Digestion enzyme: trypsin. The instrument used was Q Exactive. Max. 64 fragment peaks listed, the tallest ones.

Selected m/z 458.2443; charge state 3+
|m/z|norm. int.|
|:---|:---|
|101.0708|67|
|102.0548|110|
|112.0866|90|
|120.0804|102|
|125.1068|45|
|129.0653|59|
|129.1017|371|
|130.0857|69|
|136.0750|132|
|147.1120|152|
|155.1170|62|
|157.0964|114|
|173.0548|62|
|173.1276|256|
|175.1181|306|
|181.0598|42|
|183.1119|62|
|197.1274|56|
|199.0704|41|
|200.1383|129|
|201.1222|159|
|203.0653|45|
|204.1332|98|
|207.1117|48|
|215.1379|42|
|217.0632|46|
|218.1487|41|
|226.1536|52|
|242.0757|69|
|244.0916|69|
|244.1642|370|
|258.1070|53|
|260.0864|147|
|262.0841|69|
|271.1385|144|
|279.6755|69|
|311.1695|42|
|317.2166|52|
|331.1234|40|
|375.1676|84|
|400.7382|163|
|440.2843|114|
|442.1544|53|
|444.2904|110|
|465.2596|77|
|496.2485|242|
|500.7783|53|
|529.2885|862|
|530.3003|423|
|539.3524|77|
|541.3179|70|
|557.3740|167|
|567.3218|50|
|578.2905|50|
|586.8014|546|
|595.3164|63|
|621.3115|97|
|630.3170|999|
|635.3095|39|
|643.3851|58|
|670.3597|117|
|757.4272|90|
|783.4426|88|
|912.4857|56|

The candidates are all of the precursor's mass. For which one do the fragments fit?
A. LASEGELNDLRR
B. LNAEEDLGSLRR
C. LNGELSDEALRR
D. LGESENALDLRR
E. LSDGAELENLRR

LSDGAELENLRR, choice E. b and y ions matched to peaks: 2 for A, 2 for B, 2 for C, 2 for D and 9 for E.

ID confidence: secure, 99%
Explained peaks:
  101.0708 int(GA-CO)
  102.0548 imm. E
  112.0866 imm. R-NH3
  129.0653 int(GA)
  173.0548 int(DG)
  173.1276 a2
  175.1181 y1
  183.1119 b2-H2O
  201.1222 b2
  203.0653 int(SD)
  242.0757 int(SDG-H2O)
  244.0916 int(EN)
  258.1070 int(GAE)
  260.0864 int(SDG)
  279.6755 y4^2
  331.1234 int(SDGA)
  400.7382 y6^2
  465.2596 y7^2
  500.7783 y8^2
  529.2885 y9^2
  541.3179 y4-NH3
  578.2905 y10-NH3^2
  586.8014 y10^2
  621.3115 y11-H2O^2
  630.3170 y11^2
  670.3597 y5-NH3
  783.4426 y6-NH3
  912.4857 y7-NH3